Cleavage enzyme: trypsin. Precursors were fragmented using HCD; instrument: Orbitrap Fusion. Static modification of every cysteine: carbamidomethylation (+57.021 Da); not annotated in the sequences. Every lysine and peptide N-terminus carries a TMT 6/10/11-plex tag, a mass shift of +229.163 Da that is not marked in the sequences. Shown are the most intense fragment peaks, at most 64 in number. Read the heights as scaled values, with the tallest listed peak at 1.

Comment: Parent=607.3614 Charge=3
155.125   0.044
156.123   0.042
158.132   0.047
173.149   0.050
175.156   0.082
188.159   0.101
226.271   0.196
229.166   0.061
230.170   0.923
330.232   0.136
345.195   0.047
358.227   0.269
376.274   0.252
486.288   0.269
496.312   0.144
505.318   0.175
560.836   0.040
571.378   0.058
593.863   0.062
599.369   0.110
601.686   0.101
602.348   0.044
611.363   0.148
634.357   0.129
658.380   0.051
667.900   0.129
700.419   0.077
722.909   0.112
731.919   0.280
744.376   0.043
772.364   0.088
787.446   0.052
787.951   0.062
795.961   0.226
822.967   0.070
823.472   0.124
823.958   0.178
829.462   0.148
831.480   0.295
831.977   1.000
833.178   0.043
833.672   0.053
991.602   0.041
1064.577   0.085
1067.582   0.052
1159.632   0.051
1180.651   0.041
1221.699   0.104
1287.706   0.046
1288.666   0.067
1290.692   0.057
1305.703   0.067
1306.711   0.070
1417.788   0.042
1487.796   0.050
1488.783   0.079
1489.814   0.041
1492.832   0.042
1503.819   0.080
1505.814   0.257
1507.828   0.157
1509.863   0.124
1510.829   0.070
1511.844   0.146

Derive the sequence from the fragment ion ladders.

At charge 3+, a precursor m/z of 607.3614 gives a neutral mass of 1819.062 Da.

y ladder (C-terminus first), start = water + proton (19.018):
y1 376.274: +357.256 = K(+229.16)
y2 505.318: +129.044 = E
y3 634.357: +129.039 = E
y4 991.602: +357.245 = K(+229.16)
y6 1221.699: +230.097 = possibly E + T, or M + V
Going from the last y ion to the whole peptide (MH+): 598.37 = a stretch that the mass alone does not identify

b ladder, starting at 1.007 for a proton, read from the N-terminus:
b1 358.227: +357.220 = Q with the terminal +229.16
b2 486.288: +128.061 = Q
b3 599.369: +113.081 = L/I
b4 700.419: +101.050 = T
b5 829.462: +129.043 = E

The peptide comes out as QQITEKEEK, calculated mass 1819.066 Da. The masses do not tell L from I, so that choice is not read from the ladders.

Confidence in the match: firm, 99%
Fragment matches:
| m/z | ion |
|---|---|
| 376.27 | y1 |
| 505.32 | y2 |
| 634.36 | y3 |
| 991.60 | y4 |
| 496.31 | y4^2+ |
| 560.84 | y5^2+ |
| 1221.70 | y6 |
| 611.36 | y6^2+ |
| 667.90 | y7^2+ |
| 731.92 | y8^2+ |
| 358.23 | b1 |
| 486.29 | b2 |
| 599.37 | b3 |
| 700.42 | b4 |
| 829.46 | b5 |
| 593.86 | b6^2+ |
| 658.38 | b7^2+ |
| 722.91 | b8^2+ |
| 602.35 | y6-H2O^2+ |
| 330.23 | a1 |
| 571.38 | a3 |
| 601.69 | prec-NH3^3+ |
| 230.17 | whole tag |